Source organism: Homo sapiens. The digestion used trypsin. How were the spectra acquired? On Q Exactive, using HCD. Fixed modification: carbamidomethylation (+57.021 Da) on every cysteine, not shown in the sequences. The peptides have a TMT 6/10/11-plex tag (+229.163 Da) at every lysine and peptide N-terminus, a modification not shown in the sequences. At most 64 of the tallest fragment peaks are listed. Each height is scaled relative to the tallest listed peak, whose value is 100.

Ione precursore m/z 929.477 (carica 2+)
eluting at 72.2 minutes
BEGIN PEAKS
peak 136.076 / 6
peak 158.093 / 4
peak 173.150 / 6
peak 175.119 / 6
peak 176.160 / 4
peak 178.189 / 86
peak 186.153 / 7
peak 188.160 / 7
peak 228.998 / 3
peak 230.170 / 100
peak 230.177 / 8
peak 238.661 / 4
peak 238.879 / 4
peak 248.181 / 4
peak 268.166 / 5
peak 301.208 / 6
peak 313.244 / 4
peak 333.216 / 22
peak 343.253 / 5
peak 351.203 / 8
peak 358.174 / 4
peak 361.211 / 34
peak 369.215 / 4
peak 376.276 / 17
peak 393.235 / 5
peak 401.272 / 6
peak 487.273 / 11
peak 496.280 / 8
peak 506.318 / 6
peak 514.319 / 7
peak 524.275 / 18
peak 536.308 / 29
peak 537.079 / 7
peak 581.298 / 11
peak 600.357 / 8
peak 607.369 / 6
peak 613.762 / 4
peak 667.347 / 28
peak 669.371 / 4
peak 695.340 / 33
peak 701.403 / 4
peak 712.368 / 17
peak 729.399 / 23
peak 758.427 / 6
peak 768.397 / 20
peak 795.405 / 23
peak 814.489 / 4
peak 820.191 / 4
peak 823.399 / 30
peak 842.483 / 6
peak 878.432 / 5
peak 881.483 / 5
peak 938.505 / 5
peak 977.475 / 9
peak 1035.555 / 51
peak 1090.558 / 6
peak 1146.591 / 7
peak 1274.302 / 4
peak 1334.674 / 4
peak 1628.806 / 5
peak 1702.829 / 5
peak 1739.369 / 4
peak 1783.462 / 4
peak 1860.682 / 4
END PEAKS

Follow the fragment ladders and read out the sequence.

For the precursor at m/z 929.477 in charge state 2+, the neutral mass is 1856.939 Da.

y series (read from the C-terminus; start 19.018, water plus a proton):
y1 376.276: +357.258 = K(+229.16)
y2 536.308: +160.032 = C(+57.02)
y3 667.347: +131.039 = M
y4 768.397: +101.050 = T
y5 881.483: +113.086 = L/I
y6 938.505: +57.022 = G
y7 1035.555: +97.050 = P
y(n) 1334.674: +299.119 = an unresolved gap
Final y -> MH+: 523.27 = perhaps F + M(+15.99), or M + Y, after taking off the terminal +229.16 (order unknown)

b series, N-terminal end first, starting from the mass of a proton (1.007):
b1 361.211: +360.204 = M with the terminal +229.16
b2 524.275: +163.064 = Y
b3 581.298: +57.023 = G
b4 695.340: +114.042 = N
b5 823.399: +128.059 = Q
b7 977.475: +154.076 = perhaps G + P (order unknown)
b8 1090.558: +113.083 = L/I

The peptide MYGNQPGLTMCK is the match, with a theoretical mass of 1856.935 Da. Telling L from I takes more than these masses.

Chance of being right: 0.99
Ion assignments: 376.276 [y(1)+], 536.308 [y(2)+], 667.347 [y(3)+], 768.397 [y(4)+], 881.483 [y(5)+], 938.505 [y(6)+], 1035.555 [y(7)+], 1334.674 [y(10)+], 361.211 [b(1)+], 524.275 [b(2)+], 581.298 [b(3)+], 695.340 [b(4)+], 823.399 [b(5)+], 977.475 [b(7)+], 1090.558 [b(8)+], 1146.591 [y(8)-NH3+], 333.216 [a(1)+], 496.280 [a(2)+], 795.405 [a(5)+], 268.166 [internal-PGL], 369.215 [internal-PGLT], 136.076 [immonium Y], 230.170 [whole tag]